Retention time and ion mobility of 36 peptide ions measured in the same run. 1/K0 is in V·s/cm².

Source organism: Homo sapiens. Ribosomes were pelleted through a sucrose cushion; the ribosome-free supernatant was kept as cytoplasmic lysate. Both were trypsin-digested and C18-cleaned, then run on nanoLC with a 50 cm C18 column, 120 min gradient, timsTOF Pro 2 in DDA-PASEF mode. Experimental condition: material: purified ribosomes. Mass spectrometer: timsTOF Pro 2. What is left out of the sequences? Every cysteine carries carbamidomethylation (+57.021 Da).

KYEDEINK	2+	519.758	12.2	0.835
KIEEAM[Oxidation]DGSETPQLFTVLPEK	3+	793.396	76.7	0.942
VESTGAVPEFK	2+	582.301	43.8	0.898
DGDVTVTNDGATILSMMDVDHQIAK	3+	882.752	97.2	1.054
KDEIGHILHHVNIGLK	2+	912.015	55.1	1.150
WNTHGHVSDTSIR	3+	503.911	20.4	0.803
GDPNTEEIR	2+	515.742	16.8	0.813
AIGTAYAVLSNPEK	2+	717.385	60.5	1.071
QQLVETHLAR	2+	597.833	29.3	0.942
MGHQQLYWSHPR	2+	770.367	27.6	1.071
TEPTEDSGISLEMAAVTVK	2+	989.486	80.8	1.142
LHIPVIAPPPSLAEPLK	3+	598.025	91.6	0.781
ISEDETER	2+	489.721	10.9	0.827
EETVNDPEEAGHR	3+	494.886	14.2	0.756
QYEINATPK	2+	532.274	29.2	0.883
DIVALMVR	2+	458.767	78.2	0.810
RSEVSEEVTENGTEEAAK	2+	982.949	22.3	1.104
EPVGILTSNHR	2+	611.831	33.4	0.946
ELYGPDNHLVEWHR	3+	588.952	54.9	0.835
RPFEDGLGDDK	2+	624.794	28.6	0.910
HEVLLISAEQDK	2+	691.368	44.9	0.997
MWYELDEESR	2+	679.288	62.0	0.950
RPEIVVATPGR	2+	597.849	35.4	0.894
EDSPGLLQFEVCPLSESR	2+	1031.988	93.4	1.170
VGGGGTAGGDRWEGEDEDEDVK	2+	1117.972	30.1	1.165
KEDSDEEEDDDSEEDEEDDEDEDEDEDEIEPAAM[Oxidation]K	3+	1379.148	37.6	1.097
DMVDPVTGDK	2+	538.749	39.1	0.815
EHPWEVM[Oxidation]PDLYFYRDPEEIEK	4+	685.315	81.8	0.920
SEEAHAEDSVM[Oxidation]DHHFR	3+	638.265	18.2	0.873
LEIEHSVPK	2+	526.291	29.7	0.874
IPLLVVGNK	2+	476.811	70.0	0.809
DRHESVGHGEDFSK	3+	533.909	10.6	0.832
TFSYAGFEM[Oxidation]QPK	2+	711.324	56.6	1.001
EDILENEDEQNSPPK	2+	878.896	39.1	1.067
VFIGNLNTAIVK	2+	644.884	78.7	0.953
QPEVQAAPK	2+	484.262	16.1	0.834